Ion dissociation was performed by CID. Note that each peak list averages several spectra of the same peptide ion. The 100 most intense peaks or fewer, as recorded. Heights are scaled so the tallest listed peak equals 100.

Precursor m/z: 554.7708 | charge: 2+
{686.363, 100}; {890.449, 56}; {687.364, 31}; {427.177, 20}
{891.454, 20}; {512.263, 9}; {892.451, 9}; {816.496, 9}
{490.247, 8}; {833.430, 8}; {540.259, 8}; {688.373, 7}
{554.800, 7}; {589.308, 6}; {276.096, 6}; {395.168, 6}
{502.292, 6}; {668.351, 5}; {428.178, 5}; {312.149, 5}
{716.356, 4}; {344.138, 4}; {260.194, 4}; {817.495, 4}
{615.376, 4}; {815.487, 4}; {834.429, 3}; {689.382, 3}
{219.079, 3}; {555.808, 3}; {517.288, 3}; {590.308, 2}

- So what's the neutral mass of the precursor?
  The expression (m/z − 1.00728) × 2 evaluates to 1107.527 Da.

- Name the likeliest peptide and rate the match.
  1. SMGFPVDDLK [high, 99%]

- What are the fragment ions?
  - 686.36: y6
- 890.45: y8
- 687.36: y6 iso1
- 427.18: PVDD internal
- 891.45: y8 iso1
- 892.45: y8 iso2
- 490.25: y4
- 833.43: y7
- 540.26: PVDDL internal
- 688.37: y6 iso2
- 589.31: y5
- 276.10: b3
- 668.35: y6-H2O
- 428.18: PVDD internal iso1
- 312.15: PVD internal
- 344.14: DDL internal
- 260.19: y2
- 834.43: y7 iso1
- 689.38: y6 iso3
- 219.08: b2
- 590.31: y5 iso1

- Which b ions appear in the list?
  b2 and b3.

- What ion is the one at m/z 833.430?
  m/z: 833.430 | Ion: y7 | Description: the last 7 residues (FPVDDLK), charge 1+

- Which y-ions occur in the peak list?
  y2, y4, y5, y6, y7 and y8.

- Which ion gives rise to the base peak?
  m/z 686.363 is identified as y6, representing the last 6 residues (PVDDLK), charge 1+.